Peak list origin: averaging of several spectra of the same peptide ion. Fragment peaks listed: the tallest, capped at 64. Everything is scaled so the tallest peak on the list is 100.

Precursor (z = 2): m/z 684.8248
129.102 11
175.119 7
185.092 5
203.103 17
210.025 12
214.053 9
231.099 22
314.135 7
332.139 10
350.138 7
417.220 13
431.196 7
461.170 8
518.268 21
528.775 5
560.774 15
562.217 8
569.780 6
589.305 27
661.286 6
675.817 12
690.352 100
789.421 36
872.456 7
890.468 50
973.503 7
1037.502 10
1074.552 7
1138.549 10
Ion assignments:
175.119  y1
417.220  y4
518.268  y5
589.305  y6
690.352  y7
789.421  y8
890.468  y9
1037.502  y10
1138.549  y11
569.780  y11^2
231.099  b2
872.456  y9-18
973.503  y10-64
1074.552  y11-64
560.774  y11-18^2
314.135  b3-18
461.170  b4-18
562.217  b5-18
661.286  b6-18
203.103  a2
675.817  prec-18^2
350.138  int. TM[Oxidation]T
Peptide: TETM[Oxidation]TVTATGNAR
Estimated probability: 99%
Modified residues: oxidation on M4; Molecular formula: C53H93N17O23S; Intensity explained: 87%; Residues the ladder does not order: T1-E2, G10-A12

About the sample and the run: The sample under study is from Escherichia coli. Precursors were fragmented using HCD.